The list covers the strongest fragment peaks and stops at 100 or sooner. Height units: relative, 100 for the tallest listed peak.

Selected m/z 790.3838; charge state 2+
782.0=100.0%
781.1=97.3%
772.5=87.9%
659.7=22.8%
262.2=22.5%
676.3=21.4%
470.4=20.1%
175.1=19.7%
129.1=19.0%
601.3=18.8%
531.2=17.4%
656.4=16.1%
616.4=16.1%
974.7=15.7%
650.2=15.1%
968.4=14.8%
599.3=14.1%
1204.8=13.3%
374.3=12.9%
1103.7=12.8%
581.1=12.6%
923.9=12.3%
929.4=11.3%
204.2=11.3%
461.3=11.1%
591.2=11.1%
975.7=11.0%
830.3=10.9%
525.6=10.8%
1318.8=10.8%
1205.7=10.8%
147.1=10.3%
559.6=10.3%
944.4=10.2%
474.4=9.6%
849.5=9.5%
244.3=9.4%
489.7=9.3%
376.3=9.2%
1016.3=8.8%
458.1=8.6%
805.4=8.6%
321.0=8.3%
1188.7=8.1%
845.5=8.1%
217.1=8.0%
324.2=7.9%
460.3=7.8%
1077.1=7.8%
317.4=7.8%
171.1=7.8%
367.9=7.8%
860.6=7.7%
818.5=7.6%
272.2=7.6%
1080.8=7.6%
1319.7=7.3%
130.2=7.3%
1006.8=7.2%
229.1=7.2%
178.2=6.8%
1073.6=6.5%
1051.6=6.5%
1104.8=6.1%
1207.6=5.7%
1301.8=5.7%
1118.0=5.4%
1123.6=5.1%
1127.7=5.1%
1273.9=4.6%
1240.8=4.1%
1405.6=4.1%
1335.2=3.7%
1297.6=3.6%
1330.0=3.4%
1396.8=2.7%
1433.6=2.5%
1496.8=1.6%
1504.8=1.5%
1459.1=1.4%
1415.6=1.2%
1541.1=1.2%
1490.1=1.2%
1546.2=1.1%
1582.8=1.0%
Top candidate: FNNTEEEDKVGGLK
P(correct): 0.99
Molecular formula: C67H106N18O26 | Bonds covered: 9 of 13 | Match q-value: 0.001 | Measured neutral mass: 1578.753 Da
Interpreted peaks: 129.1 = y1-18, 147.1 = y1, 244.3 = b2-18, 262.2 = b2, 317.4 = y3, 374.3 = y4, 376.3 = b3, 460.3 = b4-17, 601.3 = y6, 781.1 = precursor-18(2+), 845.5 = y8, 974.7 = y9, 975.7 = y9 M+1, 1103.7 = y10, 1104.8 = y10 M+1, 1188.7 = b10-18, 1204.8 = y11, 1205.7 = y11 M+1, 1301.8 = y12-17, 1318.8 = y12, 1319.7 = y12 M+1, 1433.6 = b13

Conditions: This one is from Arabidopsis thaliana. Sample details: material: seedlings; time: 10 days old. Enzyme: trypsin. Spectra were acquired on Orbitrap Fusion. Low-resolution MS/MS; allow 0.5 m/z on fragment masses.